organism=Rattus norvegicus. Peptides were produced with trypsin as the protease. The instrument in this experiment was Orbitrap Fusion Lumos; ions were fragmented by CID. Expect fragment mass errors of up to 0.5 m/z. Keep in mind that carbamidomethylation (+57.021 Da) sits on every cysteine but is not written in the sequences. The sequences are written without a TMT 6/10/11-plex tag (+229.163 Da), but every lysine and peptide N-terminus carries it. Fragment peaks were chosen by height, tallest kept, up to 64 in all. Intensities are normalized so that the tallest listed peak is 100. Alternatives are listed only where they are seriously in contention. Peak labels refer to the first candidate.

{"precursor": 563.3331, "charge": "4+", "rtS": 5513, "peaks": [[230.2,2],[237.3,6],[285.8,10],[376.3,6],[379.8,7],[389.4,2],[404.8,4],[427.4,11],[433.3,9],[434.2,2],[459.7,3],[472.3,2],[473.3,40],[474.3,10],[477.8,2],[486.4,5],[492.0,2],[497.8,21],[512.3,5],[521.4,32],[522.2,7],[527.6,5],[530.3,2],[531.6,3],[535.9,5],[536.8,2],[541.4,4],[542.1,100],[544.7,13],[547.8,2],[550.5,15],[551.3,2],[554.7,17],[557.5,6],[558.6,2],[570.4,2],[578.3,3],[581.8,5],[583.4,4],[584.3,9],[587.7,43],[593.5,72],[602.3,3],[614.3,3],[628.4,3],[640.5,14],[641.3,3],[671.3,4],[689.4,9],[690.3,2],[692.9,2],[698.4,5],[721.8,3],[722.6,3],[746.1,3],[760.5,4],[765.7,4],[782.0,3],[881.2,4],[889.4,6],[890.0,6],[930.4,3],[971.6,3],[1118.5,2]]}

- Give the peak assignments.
  376.3 y1 | 473.3 y2 | 602.3 y3 | 689.4 y4 | 760.5 y5 | 971.6 y7 | 486.4 y7++ | 640.5 b7++ | 427.4 b7+++ | 746.1 b9++ | 497.8 b9+++ | 521.4 b10+++ | 550.5 b11+++ | 593.5 b12+++ | 584.3 y3-H2O | 541.4 b3-NH3 | 530.3 a3 | 544.7 b11-H2O+++ or b11-NH3+++ | 474.3 y2 isotope | 690.3 y4 isotope

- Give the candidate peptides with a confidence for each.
  QLSIHKNPNASEPK (very strong)